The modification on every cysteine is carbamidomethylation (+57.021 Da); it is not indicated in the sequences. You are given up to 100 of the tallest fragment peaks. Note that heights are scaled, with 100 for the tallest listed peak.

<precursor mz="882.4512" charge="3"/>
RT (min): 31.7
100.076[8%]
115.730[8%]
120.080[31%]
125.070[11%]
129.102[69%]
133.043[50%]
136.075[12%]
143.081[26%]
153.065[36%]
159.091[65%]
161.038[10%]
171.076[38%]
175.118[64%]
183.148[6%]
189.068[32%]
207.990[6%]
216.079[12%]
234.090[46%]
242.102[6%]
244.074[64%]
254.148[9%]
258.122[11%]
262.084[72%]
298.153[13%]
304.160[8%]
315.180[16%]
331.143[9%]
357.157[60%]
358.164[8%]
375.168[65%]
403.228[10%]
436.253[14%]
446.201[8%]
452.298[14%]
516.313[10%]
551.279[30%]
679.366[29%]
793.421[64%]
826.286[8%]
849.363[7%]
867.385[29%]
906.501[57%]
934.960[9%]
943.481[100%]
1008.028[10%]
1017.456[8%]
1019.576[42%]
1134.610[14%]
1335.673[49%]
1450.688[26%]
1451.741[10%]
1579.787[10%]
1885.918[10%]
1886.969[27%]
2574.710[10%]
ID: CTLAWKPPLQDGGSDIINYIVER
Certainty: secure, 99%
PTMs: only the fixed ones | Theoretical neutral mass: 2644.3319 Da | Share of listed intensity explained: 66% | Backbone bonds with an ion: 14 of 22 | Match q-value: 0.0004 | Protein: Titin (TTN, Q8WZ42) | Location: 23581-23603 | Species: Homo sapiens | Order taken from the database: C1-T2, W5-K6, P7-D11, G12-S14
Interpreted peaks: 175.118 y1, 304.160 y2, 403.228 y3, 516.313 y4, 679.366 y5, 793.421 y6, 906.501 y7, 1019.576 y8, 1134.610 y9, 1335.673 y12, 943.481 y17 2+, 262.084 b2, 375.168 b3, 446.201 b4, 934.960 y17-NH3 2+, 244.074 b2-H2O, 357.157 b3-H2O, 133.043 a1, 234.090 a2, 258.122 internal-AW, 315.180 internal-WK, 436.253 internal-PPLQ, 551.279 internal-PPLQD, 136.075 imm Y, 159.091 imm W

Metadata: Source species: Homo sapiens. Proteins were digested with trypsin. The instrument was Q Exactive.